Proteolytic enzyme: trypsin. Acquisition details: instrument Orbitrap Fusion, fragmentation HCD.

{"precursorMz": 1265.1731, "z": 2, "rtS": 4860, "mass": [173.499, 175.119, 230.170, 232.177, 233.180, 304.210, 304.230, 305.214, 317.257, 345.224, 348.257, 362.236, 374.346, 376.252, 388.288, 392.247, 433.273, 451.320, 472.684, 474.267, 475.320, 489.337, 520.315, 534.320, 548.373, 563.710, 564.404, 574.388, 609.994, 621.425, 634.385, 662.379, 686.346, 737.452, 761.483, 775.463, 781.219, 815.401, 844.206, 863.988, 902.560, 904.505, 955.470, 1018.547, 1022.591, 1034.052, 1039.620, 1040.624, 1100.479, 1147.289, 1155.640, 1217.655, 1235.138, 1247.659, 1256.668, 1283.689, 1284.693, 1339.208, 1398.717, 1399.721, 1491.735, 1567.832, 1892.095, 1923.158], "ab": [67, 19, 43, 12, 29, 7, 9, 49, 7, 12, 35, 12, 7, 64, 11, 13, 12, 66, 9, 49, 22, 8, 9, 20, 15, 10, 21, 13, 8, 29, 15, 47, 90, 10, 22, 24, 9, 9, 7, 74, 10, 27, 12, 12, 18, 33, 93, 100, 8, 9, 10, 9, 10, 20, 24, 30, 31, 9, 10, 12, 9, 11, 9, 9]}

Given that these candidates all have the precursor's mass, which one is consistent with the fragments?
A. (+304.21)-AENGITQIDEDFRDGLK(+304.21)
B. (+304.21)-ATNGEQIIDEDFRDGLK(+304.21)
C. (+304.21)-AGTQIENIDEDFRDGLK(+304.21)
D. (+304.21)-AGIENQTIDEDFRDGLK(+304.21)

Result: C, (+304.21)-AGTQIENIDEDFRDGLK(+304.21). Matched fragment ions of the b and y series: 8 for A, 8 for B, 13 for C and 9 for D.

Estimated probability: 99%
Assignments: 451.320 y1, 564.404 y2, 621.425 y3, 1039.620 y6, 1283.689 y8, 1398.717 y9, 376.252 b1, 433.273 b2, 534.320 b3, 662.379 b4, 775.463 b5, 904.505 b6, 1018.547 b7, 1022.591 y6-NH3, 348.257 a1, 634.385 a4, 1256.668 prec-NH3++, 305.214 cleaved tag, 1040.624 y6 isotope, 1284.693 y8 isotope, 1399.721 y9 isotope